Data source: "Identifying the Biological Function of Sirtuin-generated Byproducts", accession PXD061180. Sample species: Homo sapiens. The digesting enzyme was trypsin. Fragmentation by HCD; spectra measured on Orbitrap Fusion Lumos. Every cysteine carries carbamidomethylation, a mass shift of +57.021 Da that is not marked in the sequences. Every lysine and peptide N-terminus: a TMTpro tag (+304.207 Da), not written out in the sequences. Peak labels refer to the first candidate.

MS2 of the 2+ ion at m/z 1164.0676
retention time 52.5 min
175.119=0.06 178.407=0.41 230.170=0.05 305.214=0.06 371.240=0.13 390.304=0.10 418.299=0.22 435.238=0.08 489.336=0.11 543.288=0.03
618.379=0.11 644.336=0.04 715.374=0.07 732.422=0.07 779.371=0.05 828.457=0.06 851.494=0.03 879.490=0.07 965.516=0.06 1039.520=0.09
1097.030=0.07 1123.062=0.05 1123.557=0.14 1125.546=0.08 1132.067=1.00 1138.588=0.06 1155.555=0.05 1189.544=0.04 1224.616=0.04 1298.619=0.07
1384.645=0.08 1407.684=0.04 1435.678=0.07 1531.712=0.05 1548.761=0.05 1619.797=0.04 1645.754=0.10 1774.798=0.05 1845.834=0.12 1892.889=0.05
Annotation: 175.119 (y1 +R) | 435.238 (y3 +M(ox)L) | 779.371 (y7) | 1189.544 (y10 +CHL) | 418.299 (b1 +L) | 489.336 (b2 +A) | 618.379 (b3 +E) | 732.422 (b4 +N) | 879.490 (b5 +F) | 1039.520 (b6 +C) | 1138.588 (b7 +V) | 1298.619 (b8 +C) | 1435.678 (b9 +H) | 1548.761 (b10 +L) | 1619.797 (b11 +A) | 1892.889 (b14 +TGD) | 371.240 (y3-64) | 543.288 (y5-64) | 644.336 (y6-64) | 715.374 (y7-64) | 828.457 (y8-64) | 965.516 (y9-64) | 1125.546 (y10-64) | 1224.616 (y11-64) | 1384.645 (y12-64) | 1531.712 (y13-64) | 1645.754 (y14-64) | 1774.798 (y15-64) | 1845.834 (y16-64) | 390.304 (a1) | 851.494 (a5) | 1407.684 (a9) | 1132.067 (parent-64^2) | 1155.555 (parent-17^2) | 305.214 (whole tag)
Best candidate: LAENFCVCHLATGDM(ox)LR [0.99]
Formula: C92[13C]7H160N26[15N]2O30S3
Calculated monoisotopic mass: 2326.1193 Da
Error: +0.6 ppm
Matched intensity: 83%
Cleavages seen: 13 of 16
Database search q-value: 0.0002
Protein match: Adenylate kinase 2, mitochondrial (AK2, P54819)
Protein positions: 35-51
Taxon: Homo sapiens
Observed mass: 2326.121 Da
Order not shown by the fragments: T12-D14, M15-L16